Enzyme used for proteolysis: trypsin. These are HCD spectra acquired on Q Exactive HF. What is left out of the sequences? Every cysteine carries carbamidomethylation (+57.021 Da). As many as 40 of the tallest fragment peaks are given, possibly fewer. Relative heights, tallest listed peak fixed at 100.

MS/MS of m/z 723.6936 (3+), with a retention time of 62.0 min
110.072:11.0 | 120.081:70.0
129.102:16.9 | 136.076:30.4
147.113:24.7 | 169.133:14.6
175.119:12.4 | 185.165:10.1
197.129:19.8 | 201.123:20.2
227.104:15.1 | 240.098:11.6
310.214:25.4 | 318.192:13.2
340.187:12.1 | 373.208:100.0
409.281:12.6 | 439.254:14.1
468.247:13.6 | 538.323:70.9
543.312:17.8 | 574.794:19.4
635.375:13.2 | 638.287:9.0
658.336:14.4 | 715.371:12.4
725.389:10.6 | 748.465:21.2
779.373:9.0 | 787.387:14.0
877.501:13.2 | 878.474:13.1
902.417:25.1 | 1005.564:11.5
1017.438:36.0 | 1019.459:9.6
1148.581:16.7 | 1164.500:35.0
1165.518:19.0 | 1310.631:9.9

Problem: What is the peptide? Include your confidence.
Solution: PVIVEPLEQFDDEDGLPEK
ID confidence: 99%

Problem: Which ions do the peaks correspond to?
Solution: immonium F (120.081); y(1)-H2O (129.102); y(1) (147.113); a(2) (169.133); b(2) (197.129); internal-EP (227.104); b(3) (310.214); internal-EPL (340.187); y(3) (373.208); b(4) (409.281); internal-IVEP (439.254); internal-PLEQ (468.247); b(5) (538.323); y(5) (543.312); b(6) (635.375); y(6) (658.336); b(7) (748.465); y(7) (787.387); b(8) (877.501); y(8) (902.417); b(9) (1005.564); y(9) (1017.438); y(10) (1164.500)

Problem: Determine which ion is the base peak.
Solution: The ion y(3) gives the peak at m/z 373.208; it corresponds to the last 3 residues (PEK), charge 1+.